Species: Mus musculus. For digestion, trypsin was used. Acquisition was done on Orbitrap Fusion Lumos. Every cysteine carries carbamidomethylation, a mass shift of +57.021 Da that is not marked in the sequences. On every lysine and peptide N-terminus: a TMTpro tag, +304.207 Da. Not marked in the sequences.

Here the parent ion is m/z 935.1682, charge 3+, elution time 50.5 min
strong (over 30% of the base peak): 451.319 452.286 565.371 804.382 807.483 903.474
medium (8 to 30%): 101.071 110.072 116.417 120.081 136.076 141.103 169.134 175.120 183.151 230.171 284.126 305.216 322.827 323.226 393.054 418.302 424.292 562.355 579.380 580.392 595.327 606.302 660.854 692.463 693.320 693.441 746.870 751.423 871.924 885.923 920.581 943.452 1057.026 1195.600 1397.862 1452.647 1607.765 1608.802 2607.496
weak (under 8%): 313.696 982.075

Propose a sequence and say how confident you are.
ERDLELEMGDDYILDLQK
Confidence in the match: very strong, 99%
Also possible: n/a

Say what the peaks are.
y1 at 451.319 | y2 at 579.380 | y3 at 692.463 | y4 at 807.483 | y5 at 920.581 | b7++ at 595.327 | b8++ at 660.854 | b10++ at 746.870 | b11 at 1607.765 | b11++ at 804.382 | b12++ at 885.923 | y5-NH3++ at 452.286 | a2 at 562.355 | immonium Q at 101.071 | immonium Y at 136.076 | cleaved tag at 305.216

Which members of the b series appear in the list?
b7, b8, b10, b11 and b12.

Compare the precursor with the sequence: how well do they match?
Theoretical m/z 935.1608; mass error +7.9 ppm.

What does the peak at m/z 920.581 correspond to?
At m/z 920.581: y5, corresponding to the last 5 residues (LDLQK), charge 1+.